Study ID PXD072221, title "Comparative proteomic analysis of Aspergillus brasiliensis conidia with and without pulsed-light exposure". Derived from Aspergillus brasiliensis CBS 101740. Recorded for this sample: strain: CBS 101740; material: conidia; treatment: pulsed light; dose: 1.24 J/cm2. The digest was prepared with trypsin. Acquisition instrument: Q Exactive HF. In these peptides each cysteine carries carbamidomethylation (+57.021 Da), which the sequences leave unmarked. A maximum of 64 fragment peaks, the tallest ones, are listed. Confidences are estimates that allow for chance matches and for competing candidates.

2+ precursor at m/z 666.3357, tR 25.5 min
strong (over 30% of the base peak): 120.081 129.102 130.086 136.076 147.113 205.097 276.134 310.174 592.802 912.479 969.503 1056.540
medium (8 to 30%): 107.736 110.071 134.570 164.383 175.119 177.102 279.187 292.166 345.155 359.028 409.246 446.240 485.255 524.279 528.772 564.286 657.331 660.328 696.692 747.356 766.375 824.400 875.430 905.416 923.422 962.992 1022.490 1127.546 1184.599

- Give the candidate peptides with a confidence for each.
  - FGASGPYKDVYK, 99%

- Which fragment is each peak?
  120.081	imm F
129.102	y1-H2O
130.086	y1-NH3
136.076	imm Y
147.113	y1
177.102	a2
205.097	b2
276.134	b3
292.166	y2-H2O
310.174	y2
345.155	b4-H2O
409.246	y3
446.240	int(GPYK)
485.255	y8++
524.279	y4
528.772	y9++
564.286	y10++
592.802	y11++
657.331	precursor-H2O++
766.375	int(PYKDVY)
905.416	b9-H2O
912.479	y7
923.422	b9
969.503	y8
1022.490	b10
1056.540	y9
1184.599	y11